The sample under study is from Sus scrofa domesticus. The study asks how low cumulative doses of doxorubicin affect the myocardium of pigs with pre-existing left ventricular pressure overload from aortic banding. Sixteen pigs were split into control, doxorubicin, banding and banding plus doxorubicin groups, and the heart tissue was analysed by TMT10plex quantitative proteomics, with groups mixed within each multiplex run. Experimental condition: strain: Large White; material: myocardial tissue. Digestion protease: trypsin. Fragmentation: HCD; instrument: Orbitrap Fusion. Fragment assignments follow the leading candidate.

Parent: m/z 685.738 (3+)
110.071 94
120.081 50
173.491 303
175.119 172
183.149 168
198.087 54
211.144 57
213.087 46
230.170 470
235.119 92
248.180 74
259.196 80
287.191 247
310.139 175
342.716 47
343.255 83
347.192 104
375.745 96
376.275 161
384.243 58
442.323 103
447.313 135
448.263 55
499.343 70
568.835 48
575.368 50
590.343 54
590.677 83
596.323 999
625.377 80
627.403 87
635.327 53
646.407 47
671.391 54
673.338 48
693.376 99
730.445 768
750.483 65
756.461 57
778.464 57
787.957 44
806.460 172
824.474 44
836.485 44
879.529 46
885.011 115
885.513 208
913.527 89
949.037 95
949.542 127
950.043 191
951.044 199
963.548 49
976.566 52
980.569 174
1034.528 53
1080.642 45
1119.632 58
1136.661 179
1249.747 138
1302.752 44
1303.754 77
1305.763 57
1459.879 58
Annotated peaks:
ion	m/z
F immonium	120.08
y1	175.12
PI-CO internal	183.15
PI internal	211.14
PD internal	213.09
intact tag	230.17
a1	259.20
b1	287.19
PPD internal	310.14
y4++	375.75
b2	384.24
y8++	568.84
y14+++	590.34
y14+++ M+1	590.68
b4	596.32
y9++	625.38
b5	693.38
y11++	730.45
y4	750.48
a6	778.46
y12++	787.96
b6	806.46
y13++	836.49
y5	879.53
y14++	885.01
y14++ M+1	885.51
y6-NH3	963.55
b8	976.57
y6	980.57
y8-NH3	1119.63
y8	1136.66
y9	1249.75
y11	1459.88
Peptide: (+229.16)-GPPDPILGVTEAFK(+229.16)R (secure, 99%)
Modified residues: a TMT 6/10/11-plex tag on the N-terminus and a TMT 6/10/11-plex tag on K14
Explained intensity: 65%
Probably co-isolated: (+229.16)-LVGQGASAVLLDLPHSDGEAQAK(+229.16)/4 at m/z 684.38, with y1 376.28, b2 442.32, y2 447.31, b3 499.34, y3 575.37, b4 627.40, y4 646.41, b8 913.53, y8 1034.53